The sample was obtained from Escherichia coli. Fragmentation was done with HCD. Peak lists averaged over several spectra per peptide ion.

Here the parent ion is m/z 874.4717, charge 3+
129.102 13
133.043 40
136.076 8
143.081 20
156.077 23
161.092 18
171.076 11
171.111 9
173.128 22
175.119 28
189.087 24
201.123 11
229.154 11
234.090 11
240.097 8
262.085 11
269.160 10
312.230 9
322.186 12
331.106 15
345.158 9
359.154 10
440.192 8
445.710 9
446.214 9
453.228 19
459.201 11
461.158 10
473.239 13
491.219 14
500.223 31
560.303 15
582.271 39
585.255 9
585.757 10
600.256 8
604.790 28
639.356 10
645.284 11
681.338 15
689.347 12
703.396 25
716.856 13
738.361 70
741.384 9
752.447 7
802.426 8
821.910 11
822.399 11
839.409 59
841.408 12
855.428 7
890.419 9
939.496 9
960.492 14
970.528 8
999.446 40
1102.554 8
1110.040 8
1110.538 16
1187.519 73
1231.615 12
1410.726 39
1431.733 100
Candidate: VRHILTENARTVEAASALEQGDLK
Confidence: fairly confident, 90%
Modified residues: none; Cleavages seen: 6 of 23; Protein: Galactokinase (galK, P0A6T3); Protein's organism: Escherichia coli
Peak annotations:
| m/z | ion |
|---|---|
| 129.102 | y1-H2O |
| 560.303 | y5 |
| 689.347 | y6 |
| 802.426 | y7 |
| 960.492 | y9 |
| 1231.615 | y12 |
| 1431.733 | y14 |